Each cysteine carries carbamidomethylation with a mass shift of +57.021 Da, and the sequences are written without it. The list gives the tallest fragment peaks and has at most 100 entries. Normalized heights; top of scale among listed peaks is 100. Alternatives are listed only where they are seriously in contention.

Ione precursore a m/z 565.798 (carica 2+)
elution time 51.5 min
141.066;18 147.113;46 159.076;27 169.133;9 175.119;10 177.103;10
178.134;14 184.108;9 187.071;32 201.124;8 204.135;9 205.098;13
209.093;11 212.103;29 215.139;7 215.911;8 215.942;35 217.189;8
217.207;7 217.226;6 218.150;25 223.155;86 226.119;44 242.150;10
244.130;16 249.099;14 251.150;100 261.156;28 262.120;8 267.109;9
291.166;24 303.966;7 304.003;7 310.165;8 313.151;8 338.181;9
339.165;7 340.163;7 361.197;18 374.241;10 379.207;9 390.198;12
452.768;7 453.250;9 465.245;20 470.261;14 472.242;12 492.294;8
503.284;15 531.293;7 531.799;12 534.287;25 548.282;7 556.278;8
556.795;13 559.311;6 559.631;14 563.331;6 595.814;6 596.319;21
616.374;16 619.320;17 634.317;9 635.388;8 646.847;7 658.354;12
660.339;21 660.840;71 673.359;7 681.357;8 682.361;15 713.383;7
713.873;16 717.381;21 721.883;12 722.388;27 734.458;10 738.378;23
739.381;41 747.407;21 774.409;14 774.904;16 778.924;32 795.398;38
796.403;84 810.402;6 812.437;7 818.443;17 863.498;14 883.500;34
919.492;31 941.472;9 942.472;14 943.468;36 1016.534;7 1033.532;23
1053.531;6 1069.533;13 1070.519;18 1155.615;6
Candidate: PNTAMLLGDAK
ID confidence: 0.99
Formula: C48H83N13O16S | Calculated mass: 1129.5801 Da | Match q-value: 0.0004 | Protein: NAD(P) transhydrogenase, mitochondrial (NNT, P11024) | Protein positions: 1060-1070 | Organism: Bos taurus | Neutral mass: 1129.581 Da | Order not shown by the fragments: G8-D9
Interpreted peaks: y1 = 147.113, a2 = 184.108, y2-NH3 = 201.124, b2 = 212.103, y2 = 218.150, b3 = 313.151, y4 = 390.198, y5 = 503.284, prec-H2O^2 = 556.795, y6 = 616.374, y7 = 747.407, y8 = 818.443, y9 = 919.492, y10 = 1033.532

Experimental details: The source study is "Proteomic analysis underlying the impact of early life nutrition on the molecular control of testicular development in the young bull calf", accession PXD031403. The material is from Bos taurus. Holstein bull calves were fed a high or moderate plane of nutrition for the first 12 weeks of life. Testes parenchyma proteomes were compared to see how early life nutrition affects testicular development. Experimental condition: material: testes parenchyma. Protease for the digest: trypsin. MS2 spectra: HCD, acquired on Q Exactive.